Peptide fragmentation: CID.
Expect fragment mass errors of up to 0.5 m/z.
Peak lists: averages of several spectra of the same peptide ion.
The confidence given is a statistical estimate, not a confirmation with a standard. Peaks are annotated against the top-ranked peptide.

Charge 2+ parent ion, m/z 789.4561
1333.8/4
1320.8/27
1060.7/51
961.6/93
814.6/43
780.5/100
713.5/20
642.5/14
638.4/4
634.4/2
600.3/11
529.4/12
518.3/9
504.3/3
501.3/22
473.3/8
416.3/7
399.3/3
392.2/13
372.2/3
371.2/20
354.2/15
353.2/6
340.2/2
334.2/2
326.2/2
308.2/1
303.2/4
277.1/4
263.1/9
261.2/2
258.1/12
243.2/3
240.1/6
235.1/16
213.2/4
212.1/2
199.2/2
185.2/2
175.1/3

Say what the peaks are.
175.1 (y1 +R), 303.2 (y2 +Q), 416.3 (y3 +L), 529.4 (y4 +L), 642.5 (y5 +L), 713.5 (y6 +A), 814.6 (y7 +T), 961.6 (y8 +F), 1060.7 (y9 +V), 1320.8 (y11 +LF), 258.1 (b2 +QE), 371.2 (b3 +L), 518.3 (b4 +F), 399.3 (y3-NH3), 240.1 (b2-H2O), 353.2 (b3-H2O), 354.2 (b3-NH3), 501.3 (b4-NH3), 600.3 (b5-NH3), 780.5 (p-H2O(2+)), 372.2 (b3+i)

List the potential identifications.
QELFVFTALLLQR, almost certain, 99%

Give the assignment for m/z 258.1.
Ion: b2. m/z: 258.1. Corresponds to the first 2 residues (QE), charge 1+.

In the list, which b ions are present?
b2, b3 and b4.